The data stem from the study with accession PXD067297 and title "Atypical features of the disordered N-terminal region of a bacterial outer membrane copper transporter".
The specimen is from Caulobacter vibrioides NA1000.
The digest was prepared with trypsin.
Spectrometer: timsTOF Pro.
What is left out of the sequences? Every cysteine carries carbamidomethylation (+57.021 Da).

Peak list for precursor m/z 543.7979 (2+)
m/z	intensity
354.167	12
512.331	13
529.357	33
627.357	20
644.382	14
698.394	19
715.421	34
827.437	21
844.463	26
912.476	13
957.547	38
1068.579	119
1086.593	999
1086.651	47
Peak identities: {"y4": 529.357, "y5 +D": 644.382, "y6 +A": 715.421, "y7 +E": 844.463, "y8 +L": 957.547, "b8": 912.476, "y4-NH3": 512.331, "y5-NH3": 627.357, "y6-NH3": 698.394, "y7-NH3": 827.437, "b3-H2O": 354.167, "p": 1086.593}
Match: ELEADVVRR
Match confidence: 0.99
Other candidates: n/a
Modified residues: none
Molecular formula: C45H79N15O16
Monoisotopic mass: 1085.5829 Da
Error: -1.5 ppm
Bond coverage: 6 of 8
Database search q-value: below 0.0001
From protein: Polyribonucleotide nucleotidyltransferase (pnp, B8GWZ0)
Location: 301-309
Residues whose order the peaks leave open: V6-R8